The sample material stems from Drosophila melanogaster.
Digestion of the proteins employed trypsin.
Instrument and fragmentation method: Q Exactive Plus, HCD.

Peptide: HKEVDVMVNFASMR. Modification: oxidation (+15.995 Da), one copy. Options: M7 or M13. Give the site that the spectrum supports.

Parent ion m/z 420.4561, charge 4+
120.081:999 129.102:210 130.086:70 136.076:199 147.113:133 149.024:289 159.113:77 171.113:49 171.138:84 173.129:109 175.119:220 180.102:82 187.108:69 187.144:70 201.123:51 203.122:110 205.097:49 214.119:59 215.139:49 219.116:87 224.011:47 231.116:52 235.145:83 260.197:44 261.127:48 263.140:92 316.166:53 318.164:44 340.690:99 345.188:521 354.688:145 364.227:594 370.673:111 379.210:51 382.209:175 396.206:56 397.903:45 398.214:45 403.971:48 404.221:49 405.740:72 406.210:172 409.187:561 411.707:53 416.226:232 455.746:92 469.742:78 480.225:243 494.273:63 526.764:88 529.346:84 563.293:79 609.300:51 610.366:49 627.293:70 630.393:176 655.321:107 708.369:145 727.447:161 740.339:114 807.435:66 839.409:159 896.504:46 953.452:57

Modification at M13 explains y3 at 409.187, y4 at 480.225 and b7 at 839.409; modification at M7 does not. M13 is the modified position, so the peptide reads HKEVDVMVNFASM(+15.99)R.

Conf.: 99%
Peak annotations: 120.081 (F immonium), 175.119 (y1), 205.097 (y3++), 345.188 (y3-CH4SO), 354.688 (b6++), 409.187 (y3), 416.226 (y4-CH4SO), 469.742 (b8++), 480.225 (y4), 494.273 (b4), 526.764 (b9++), 563.293 (y5-CH4SO), 609.300 (b5), 627.293 (y5), 708.369 (b6), 839.409 (b7)